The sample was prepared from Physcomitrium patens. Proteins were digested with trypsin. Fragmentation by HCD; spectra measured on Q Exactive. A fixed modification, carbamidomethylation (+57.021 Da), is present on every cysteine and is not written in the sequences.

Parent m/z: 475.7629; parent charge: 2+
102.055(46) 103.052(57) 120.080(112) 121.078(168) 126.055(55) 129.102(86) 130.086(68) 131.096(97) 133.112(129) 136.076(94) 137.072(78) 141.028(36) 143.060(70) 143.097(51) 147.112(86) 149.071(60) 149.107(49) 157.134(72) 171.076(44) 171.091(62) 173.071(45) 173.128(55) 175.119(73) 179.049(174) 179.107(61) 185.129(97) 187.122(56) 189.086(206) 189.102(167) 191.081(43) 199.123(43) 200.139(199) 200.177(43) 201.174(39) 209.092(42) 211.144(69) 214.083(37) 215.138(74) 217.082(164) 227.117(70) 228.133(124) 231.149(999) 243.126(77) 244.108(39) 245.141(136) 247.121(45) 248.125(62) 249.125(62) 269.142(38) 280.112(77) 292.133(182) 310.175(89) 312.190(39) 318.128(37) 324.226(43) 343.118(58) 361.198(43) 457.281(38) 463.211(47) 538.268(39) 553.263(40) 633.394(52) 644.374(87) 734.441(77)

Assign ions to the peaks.
y1 +K 147.112, y2 +Y 310.175, y5 +PLI 633.394, y6 +T 734.441, b2 +SE 217.082, b3 +T 318.128, y1-18 129.102, y1-17 130.086, a2 189.086, immonium E 102.055, immonium Y 136.076

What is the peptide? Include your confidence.
SETPLIYK - fairly confident